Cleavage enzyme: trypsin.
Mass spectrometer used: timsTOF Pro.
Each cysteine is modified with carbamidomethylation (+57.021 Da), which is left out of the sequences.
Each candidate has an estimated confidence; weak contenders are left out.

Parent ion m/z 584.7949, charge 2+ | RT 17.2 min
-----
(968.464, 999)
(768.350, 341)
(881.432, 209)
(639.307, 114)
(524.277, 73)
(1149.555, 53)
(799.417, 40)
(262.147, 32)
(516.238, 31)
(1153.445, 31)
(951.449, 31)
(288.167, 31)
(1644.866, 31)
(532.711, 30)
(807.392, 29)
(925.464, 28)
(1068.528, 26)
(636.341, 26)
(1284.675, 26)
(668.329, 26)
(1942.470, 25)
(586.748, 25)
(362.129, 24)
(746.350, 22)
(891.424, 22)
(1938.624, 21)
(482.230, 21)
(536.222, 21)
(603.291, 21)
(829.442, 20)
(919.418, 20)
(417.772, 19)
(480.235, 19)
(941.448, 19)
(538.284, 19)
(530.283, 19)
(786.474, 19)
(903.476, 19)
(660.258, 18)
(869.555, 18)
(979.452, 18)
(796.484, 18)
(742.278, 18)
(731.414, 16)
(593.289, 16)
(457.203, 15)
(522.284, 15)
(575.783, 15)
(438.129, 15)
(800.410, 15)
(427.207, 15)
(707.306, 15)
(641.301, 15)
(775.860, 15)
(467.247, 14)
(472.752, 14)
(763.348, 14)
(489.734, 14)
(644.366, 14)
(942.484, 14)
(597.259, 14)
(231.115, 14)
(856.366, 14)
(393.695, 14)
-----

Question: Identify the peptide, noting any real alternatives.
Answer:
1. TVSLEDYVSR: confident

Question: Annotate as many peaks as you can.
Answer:
y2	262.147
y4	524.277
y5	639.307
y6	768.350
y7	881.432
y8	968.464
b5	530.283
p-H2O^2	575.783